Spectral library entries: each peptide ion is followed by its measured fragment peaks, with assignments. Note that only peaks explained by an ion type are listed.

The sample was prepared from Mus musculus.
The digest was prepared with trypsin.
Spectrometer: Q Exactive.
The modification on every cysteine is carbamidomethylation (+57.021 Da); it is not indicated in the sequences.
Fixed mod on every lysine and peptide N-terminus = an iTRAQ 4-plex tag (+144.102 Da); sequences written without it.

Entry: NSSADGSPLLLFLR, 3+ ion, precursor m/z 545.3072
120.081/5692 <immonium F>
145.108/1945 <intact tag>
175.119/3095 <y1>
288.203/817 <y2>
329.157/842 <b2-NH3>
418.242/10000 <y3-NH3>
548.354/1374 <y4>
619.281/507 <b5>
661.439/1371 <y5>
745.323/737 <b7-H2O>
763.334/681 <b7>
774.525/623 <y6>
871.576/820 <y7>
Match confidence: 99%

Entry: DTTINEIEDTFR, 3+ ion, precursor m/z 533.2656
102.055/1644 <immonium E>
120.081/3906 <immonium F>
145.109/1774 <intact tag>
158.092/1053 <y1-NH3>
175.119/4602 <y1>
187.144/737 <int(TI-CO)>
197.128/2322 <int(TI-H2O)>
199.071/880 <int(DT-H2O)>
215.139/956 <int(TI)>
217.082/1128 <int(DT)>
226.082/1277 <int(NE-H2O)>
244.093/1104 <int(NE)>
260.136/1068 <b1>
305.161/1238 <y2-NH3>
322.187/1010 <y2>
361.182/770 <b2>
423.235/5693 <y3>
444.221/4067 <b3-H2O>
462.232/4954 <b3>
538.262/3745 <y4>
547.323/975 <a4>
557.308/1775 <b4-H2O>
575.315/2412 <b4>
649.293/1926 <y5-H2O>
667.305/10000 <y5>
689.359/4517 <b5>
780.388/2954 <y6>
818.402/3218 <b6>
909.432/860 <y7>
Match confidence: 99%

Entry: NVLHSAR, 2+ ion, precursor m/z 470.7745
110.071/4119 <immonium H>
112.087/481 <immonium R-NH3>
145.108/2894 <intact tag>
158.093/1578 <y1-NH3>
175.119/8955 <y1>
223.155/490 <int(LH-CO)>
225.098/2951 <int(HS)>
229.130/492 <y2-NH3>
231.157/1534 <a1>
246.156/1420 <y2>
251.150/2014 <int(LH)>
259.152/10000 <b1>
296.136/763 <int(HSA)>
304.686/1868 <b4++>
316.162/1100 <y3-NH3>
330.226/2579 <a2>
333.188/3424 <y3>
338.182/771 <int(LHS)>
339.197/1142 <b5-H2O++>
348.202/1263 <b5++>
350.219/885 <int(VLH)>
358.221/7700 <b2>
443.311/1786 <a3>
452.237/914 <y4-H2O>
453.221/3488 <y4-NH3>
461.770/450 <precursor-H2O++>
462.264/1041 <precursor-NH3++>
566.305/1116 <y5-NH3>
580.370/738 <a4>
583.332/7484 <y5>
608.365/1034 <b4>
665.376/594 <y6-NH3>
677.387/679 <b5-H2O>
682.400/6964 <y6>
Match confidence: 98%